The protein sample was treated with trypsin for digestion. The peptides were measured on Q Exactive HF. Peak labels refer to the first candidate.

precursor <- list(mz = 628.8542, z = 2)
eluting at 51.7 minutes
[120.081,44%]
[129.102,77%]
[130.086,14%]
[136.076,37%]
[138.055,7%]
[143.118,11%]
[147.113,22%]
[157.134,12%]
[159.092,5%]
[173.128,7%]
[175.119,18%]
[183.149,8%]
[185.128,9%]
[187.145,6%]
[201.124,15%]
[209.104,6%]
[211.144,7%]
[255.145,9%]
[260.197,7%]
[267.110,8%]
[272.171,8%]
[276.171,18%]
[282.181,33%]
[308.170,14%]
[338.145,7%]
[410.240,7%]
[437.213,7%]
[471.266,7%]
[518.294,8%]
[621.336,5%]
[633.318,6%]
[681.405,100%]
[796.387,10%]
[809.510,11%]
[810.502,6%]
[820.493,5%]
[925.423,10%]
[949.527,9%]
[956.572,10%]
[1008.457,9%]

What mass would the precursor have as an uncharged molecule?
1255.694 Da, found by subtracting 1.00728 from the m/z and multiplying the difference by 2.

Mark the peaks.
{"immonium F": 120.08, "y(1)-H2O": 129.10, "y(1)-NH3": 130.09, "a(2)": 143.12, "y(1)": 147.11, "y(2)": 260.20, "b(3)": 308.17, "AHE internal": 338.15, "b(4)": 437.21, "b(6)": 621.34, "y(7)": 820.49, "y(8)": 949.53}

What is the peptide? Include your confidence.
VAHEALQTFLK [high, 99%]

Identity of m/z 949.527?
The signal at m/z 949.527 is annotated y(8): the last 8 residues (EALQTFLK), charge 1+.